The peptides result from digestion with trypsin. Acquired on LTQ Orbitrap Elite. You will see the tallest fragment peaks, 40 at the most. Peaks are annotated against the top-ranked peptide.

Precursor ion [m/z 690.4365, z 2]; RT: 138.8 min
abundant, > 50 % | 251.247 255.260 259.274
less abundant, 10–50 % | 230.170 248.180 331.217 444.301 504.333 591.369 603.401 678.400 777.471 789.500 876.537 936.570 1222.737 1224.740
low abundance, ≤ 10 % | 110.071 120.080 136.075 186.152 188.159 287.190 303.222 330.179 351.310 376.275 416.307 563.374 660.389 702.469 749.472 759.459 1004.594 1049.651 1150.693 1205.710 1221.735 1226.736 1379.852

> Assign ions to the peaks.
376.275 is y1 | 504.333 is y2 | 603.401 is y3 | 702.469 is y4 | 789.500 is y5 | 936.570 is y6 | 1049.651 is y7 | 331.217 is b1 | 444.301 is b2 | 591.369 is b3 | 678.400 is b4 | 777.471 is b5 | 876.537 is b6 | 1004.594 is b7 | 660.389 is b4-H2O | 759.459 is b5-H2O | 303.222 is a1 | 416.307 is a2 | 563.374 is a3 | 749.472 is a5 | 120.080 is immonium F | 230.170 is tag ion

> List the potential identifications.
[+229.1629]-TLFSVVQK[+229.1629] (very strong, 99%)

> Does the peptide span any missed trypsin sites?
Zero.

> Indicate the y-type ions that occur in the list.
y1, y2, y3, y4, y5, y6 and y7.

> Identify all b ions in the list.
b1, b2, b3, b4, b5, b6 and b7.

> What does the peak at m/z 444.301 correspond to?
m/z 444.301 is identified as b2, representing the first 2 residues (TL), charge 1+.